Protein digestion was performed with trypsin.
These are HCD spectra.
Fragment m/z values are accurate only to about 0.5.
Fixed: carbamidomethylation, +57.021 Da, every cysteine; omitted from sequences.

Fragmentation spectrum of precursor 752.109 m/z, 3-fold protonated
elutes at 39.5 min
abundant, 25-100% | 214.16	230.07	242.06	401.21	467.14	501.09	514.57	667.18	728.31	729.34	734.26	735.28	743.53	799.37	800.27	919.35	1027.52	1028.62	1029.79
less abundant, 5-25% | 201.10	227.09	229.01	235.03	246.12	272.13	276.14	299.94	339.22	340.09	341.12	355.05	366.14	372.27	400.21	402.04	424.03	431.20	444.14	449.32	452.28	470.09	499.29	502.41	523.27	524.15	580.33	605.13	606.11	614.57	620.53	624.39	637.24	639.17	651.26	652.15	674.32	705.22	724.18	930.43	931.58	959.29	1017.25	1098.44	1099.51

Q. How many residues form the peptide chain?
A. 21 residues long.

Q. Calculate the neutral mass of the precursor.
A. The value is 2253.305 Da, the product of (m/z − 1.00728) and 3.

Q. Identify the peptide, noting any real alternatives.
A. KFSLTKPIIQAPMAGGITKPR
Probability correct: 0.99
Other candidates: none found

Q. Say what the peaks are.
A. y2 at 272.13 | b2 at 276.14 | y3 at 400.21 | y4 at 501.09 | y10++ at 514.57 | b11++ at 614.57 | b6 at 705.22 | y7 at 728.31 | y7 M+1 at 729.34 | y8 at 799.37 | y9 at 930.43 | y10 at 1027.52 | y11 at 1098.44

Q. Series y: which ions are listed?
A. y2, y3, y4, y7, y8, y9, y10 and y11.

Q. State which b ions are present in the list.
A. b2, b6 and b11.

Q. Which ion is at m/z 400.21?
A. Peak at m/z 400.21, assigned y3: the last 3 residues (KPR), charge 1+.

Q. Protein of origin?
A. Probable nitronate monooxygenase (yrpB, O05413), residues 7 to 27.